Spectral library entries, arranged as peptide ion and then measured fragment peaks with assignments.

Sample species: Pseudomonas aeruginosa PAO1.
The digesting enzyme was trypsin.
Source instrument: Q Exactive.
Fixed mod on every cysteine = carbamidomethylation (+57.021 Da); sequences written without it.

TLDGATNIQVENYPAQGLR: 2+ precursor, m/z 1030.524
173.055	3	internal-DG
175.119	21	y1
176.020	4	?
187.144	13	a2
210.025	5	?
215.139	6	b2
216.098	6	internal-TN
244.092	4	internal-EN
312.153	3	b3-18
327.128	14	?
329.182	6	internal-TNI
345.137	11	internal-DGAT
345.224	17	y3
394.973	3	?
412.223	4	?
430.229	4	a5
440.214	17	b5-18
457.239	5	internal-TNIQ
458.229	5	b5
471.226	4	?
485.283	5	?
541.263	5	b6-18
544.314	5	y5
555.243	4	?
572.268	7	?
624.352	4	y6-17
627.308	4	?
638.275	18	?
641.275	6	?
641.373	95	y6
655.305	17	b7-18
656.295	7	?
673.316	12	b7
768.392	13	b8-18
769.381	15	?
786.400	20	b8
804.435	22	y7
897.437	6	b9-17
900.441	5	?
912.490	5	?
918.475	41	y8
1013.523	12	b10
1021.510	5	precursor-18^2+
1021.997	5	?
1047.522	79	y9
1058.546	4	?
1146.589	67	y10
1256.640	18	y11-18
1257.618	27	y11-17
1274.649	100	y11
1369.697	16	?
1387.731	36	y12
1501.793	29	?
1602.838	25	?
1845.939	4	?
How sure: 99%

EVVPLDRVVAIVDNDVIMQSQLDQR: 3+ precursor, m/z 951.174
201.123	25	a2
211.107	5	b2-18
229.118	42	b2
303.177	55	y2
310.174	5	b3-18
328.186	11	b3
345.103	13	internal-DND
418.204	20	y3
444.171	27	internal-VDND
531.289	16	y4
539.816	8	b10^2+
557.255	7	?
596.360	3	b11^2+
628.298	7	?
654.354	14	?
659.348	19	y5
680.411	7	internal-PLDRVV
703.888	7	?
727.372	5	?
728.365	3	y6-18
746.379	56	y6
751.446	12	?
817.939	13	b15^2+
855.508	29	?
856.497	11	?
857.416	9	y7-17
862.419	6	?
864.533	12	?
874.436	42	y7
963.599	10	?
989.558	7	?
993.538	7	?
1005.476	100	y8
1007.580	18	b9
1046.540	3	?
1060.608	7	b10-18
1078.625	38	b10
1101.549	6	?
1118.561	87	y9
1163.710	6	a11
1173.705	11	b11-18
1174.596	12	?
1191.710	47	b11
1212.636	7	?
1217.630	20	y10
1262.662	17	y22^2+
1263.631	15	?
1290.780	21	b12
1297.188	7	?
1307.695	28	?
1310.706	7	?
1312.696	3	?
1332.663	7	y11
1405.809	13	b13
1406.771	15	?
1446.722	7	?
1519.845	7	b14
1561.724	15	y13
1617.864	5	?
1634.880	16	b15
1660.797	7	y14
1733.932	12	b16
1847.012	9	b17
1848.038	6	?
How sure: 99%

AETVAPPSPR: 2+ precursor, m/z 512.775
72.081	3	imm. V
74.061	2	imm. T
84.045	1	imm. E-18
102.055	5	imm. E
141.102	1	internal-AP-28
143.081	2	?
155.081	3	?
155.118	2	?
169.097	3	internal-AP
171.113	1	internal-VA
173.092	16	a2
173.128	13	internal-TV-28
175.119	2	y1
183.112	3	internal-TV-18
201.087	28	b2
201.123	11	internal-TV
213.087	3	internal-ET-18
231.096	2	internal-ET
254.148	3	internal-TVA-18
258.110	2	?
266.150	2	internal-APP
272.124	2	?
272.162	5	internal-TVA
277.158	23	y5^2+
282.145	2	internal-PPS
284.124	25	b3-18
284.156	1	?
294.144	2	?
302.134	20	b3
312.155	3	?
312.676	3	y6^2+
337.187	1	?
340.150	2	?
343.197	1	?
355.159	6	?
355.197	10	?
365.182	1	?
373.171	3	?
373.210	2	a4
383.192	14	b4-18
397.209	2	?
401.203	5	b4
409.207	2	?
426.234	4	?
427.217	1	?
454.230	5	b5-18
456.256	11	y4
493.277	2	?
503.764	1	precursor-18^2+
536.283	5	y5-17
553.309	100	y5
624.347	57	y6
723.416	12	y7
824.461	14	y8
How sure: 99%

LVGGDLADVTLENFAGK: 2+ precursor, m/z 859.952
120.080	18	imm. F
129.102	23	y1-18
130.086	7	y1-17
136.075	41	?
157.133	14	internal-LA-28
159.092	8	?
175.118	15	?
185.128	8	internal-LA
185.164	100	a2
186.123	5	y2-18
201.123	8	internal-VT
204.134	23	y2
210.025	22	?
213.159	38	b2
226.118	5	?
230.077	14	internal-GGD
246.156	13	?
270.179	6	b3
275.171	18	y3
289.161	16	?
315.166	17	?
329.144	6	internal-VGGD
343.160	16	internal-GGDL
368.193	6	?
396.224	7	?
414.190	6	?
422.238	17	y4
424.218	18	b5-18
428.248	5	?
442.227	26	b5
456.241	12	?
510.296	7	?
527.318	6	?
529.224	6	?
536.281	26	y5
585.817	17	?
603.292	5	?
628.289	11	?
647.308	5	y6-18
665.321	19	y6
677.357	6	?
763.354	13	?
778.403	26	y7
806.389	8	?
807.404	8	?
878.487	5	?
879.455	75	y8
978.522	38	y9
1035.464	27	?
1036.471	35	?
1063.499	5	?
1093.550	85	y10
1121.584	22	?
1148.561	15	?
1164.586	81	y11
1170.620	18	?
1234.671	7	?
1247.622	7	?
1277.672	26	y12
1312.618	6	?
1313.628	7	?
1449.705	6	y14
1488.736	6	y15-18
1506.736	65	y15
How sure: 99%

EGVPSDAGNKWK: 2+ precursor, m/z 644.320
92.017	5	?
96.851	2	?
110.071	4	?
129.102	14	y1-18
136.076	2	?
147.113	4	y1
157.097	4	internal-GV
160.043	4	?
169.061	9	b2-18
175.119	7	?
178.053	22	?
185.092	5	internal-PS
187.071	39	b2
210.025	29	?
211.009	35	?
213.005	2	?
240.134	15	?
258.144	4	a3
268.129	4	b3-18
286.139	7	b3
300.117	7	internal-PSD
322.187	2	?
333.192	5	y2
340.714	9	?
341.215	13	?
371.156	3	internal-PSDA
376.233	2	?
414.703	2	?
432.777	7	?
433.104	4	?
433.277	13	?
434.256	3	?
441.979	2	?
453.228	2	y8^2+
459.990	19	?
461.283	2	y3
461.988	8	?
492.749	7	y9-18^2+
501.754	100	y9^2+
543.279	2	?
543.360	4	?
544.363	4	?
551.288	2	y10^2+
552.779	5	?
626.131	2	?
626.356	5	?
627.342	2	?
632.349	6	y5
635.313	9	precursor-18^2+
670.313	7	?
703.388	11	y6
818.414	11	y7
838.382	3	?
856.392	5	?
864.545	1	?
865.552	2	?
866.410	5	?
880.502	2	?
905.447	16	y8
915.438	2	?
954.546	2	?
984.487	2	y9-18
985.475	3	y9-17
1002.501	64	y9
How sure: 99%